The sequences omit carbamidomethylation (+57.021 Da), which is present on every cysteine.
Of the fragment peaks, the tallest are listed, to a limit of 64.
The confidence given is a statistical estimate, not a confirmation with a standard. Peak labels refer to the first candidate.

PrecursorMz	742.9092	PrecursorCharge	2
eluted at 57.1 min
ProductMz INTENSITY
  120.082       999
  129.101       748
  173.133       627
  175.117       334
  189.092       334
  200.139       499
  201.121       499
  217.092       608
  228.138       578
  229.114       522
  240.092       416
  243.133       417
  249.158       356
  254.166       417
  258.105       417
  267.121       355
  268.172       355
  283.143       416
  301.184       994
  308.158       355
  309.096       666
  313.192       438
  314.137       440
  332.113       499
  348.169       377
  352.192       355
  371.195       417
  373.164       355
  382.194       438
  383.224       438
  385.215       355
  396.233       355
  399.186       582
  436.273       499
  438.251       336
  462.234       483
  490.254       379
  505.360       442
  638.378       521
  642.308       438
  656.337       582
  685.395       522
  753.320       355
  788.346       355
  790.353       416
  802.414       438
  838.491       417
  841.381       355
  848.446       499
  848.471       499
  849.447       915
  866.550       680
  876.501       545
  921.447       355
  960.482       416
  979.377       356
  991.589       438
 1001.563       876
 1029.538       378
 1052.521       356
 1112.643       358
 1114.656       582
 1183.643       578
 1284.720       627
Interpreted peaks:
mz,ion
175.117,y1
383.224,y3
638.378,y6
838.491,y8
1001.563,y9
1114.656,y10
258.105,b3
371.195,b4
Best hit: GAEILYSLALAHAR
Probability correct: 90%
Modified residues: none
Calculated monoisotopic mass: 1483.8147 Da
Precursor mass error: -7.3 ppm
Bonds covered: 7 of 13
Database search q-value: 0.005
Order taken from the database: G1-E3, S7-L8, A9-A11, H12-A13

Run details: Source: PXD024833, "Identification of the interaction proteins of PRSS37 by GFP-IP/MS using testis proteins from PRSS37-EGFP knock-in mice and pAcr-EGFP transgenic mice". The origin of the sample is Mus musculus. Experimental condition: material: testis; genotype: PRSS37-EGFP knock-in heterozygous; extract: anti-GFP immunoprecipitation. For digestion, trypsin was used. Tandem mass spectra were obtained on TripleTOF 5600.